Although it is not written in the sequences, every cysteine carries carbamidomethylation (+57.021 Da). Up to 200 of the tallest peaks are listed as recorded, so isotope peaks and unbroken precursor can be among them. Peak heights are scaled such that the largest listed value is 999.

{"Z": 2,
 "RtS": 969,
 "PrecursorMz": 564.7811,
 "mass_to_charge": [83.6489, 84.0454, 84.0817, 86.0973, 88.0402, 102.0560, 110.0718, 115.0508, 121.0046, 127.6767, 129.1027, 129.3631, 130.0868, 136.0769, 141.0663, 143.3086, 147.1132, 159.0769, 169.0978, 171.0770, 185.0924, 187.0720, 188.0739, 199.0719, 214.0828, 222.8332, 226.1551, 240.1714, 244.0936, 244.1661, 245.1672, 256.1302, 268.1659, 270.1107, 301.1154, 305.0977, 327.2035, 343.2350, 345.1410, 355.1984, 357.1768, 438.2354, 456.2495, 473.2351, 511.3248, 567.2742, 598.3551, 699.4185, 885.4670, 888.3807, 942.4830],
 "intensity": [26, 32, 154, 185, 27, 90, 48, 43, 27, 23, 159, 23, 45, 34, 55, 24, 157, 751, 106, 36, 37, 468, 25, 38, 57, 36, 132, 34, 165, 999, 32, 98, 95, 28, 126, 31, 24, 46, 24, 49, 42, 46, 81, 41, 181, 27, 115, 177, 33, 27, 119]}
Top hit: DAGGETSPAVPK
Chance of being right: 99%
Other contenders: nothing close
Modifications: none
Calculated mass: 1127.5459 Da
Explained intensity: 79%
Bonds covered: 8 of 11
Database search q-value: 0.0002
Source protein: Acetyltransferase component of pyruvate dehydrogenase complex (SMACR_09047, A0A8S8ZK53)
Species: Sordaria macrospora
Neutral mass: 1127.548 Da
Fragment matches: 244.1661: y2, 159.0769: a2, 187.0720: b2, 511.3248: y5, 244.0936: b3, 129.1027: y1-H2O, 147.1132: y1, 84.0817: imm. K-NH3, 226.1551: y2-H2O, 301.1154: b4, 942.4830: y10, 598.3551: y6, 169.0978: internal PA, 256.1302: internal SPA, 268.1659: internal PAV, 102.0560: imm. E, 355.1984: internal SPAV, 343.2350: y3, 130.0868: y1-NH3, 115.0508: internal GG, 357.1768: internal TSPA, 185.0924: internal SP, 885.4670: y9, 84.0454: imm. E-H2O, 245.1672: y2 M+1, 88.0402: a1, 188.0739: b2 M+1, 345.1410: internal GGET

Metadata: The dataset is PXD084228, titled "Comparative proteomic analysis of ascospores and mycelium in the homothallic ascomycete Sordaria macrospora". Sample from Sordaria macrospora. Experimental condition: genotype: wild type; medium: SWG medium. Digestion enzyme: trypsin. Instrument: Q Exactive HF, HCD.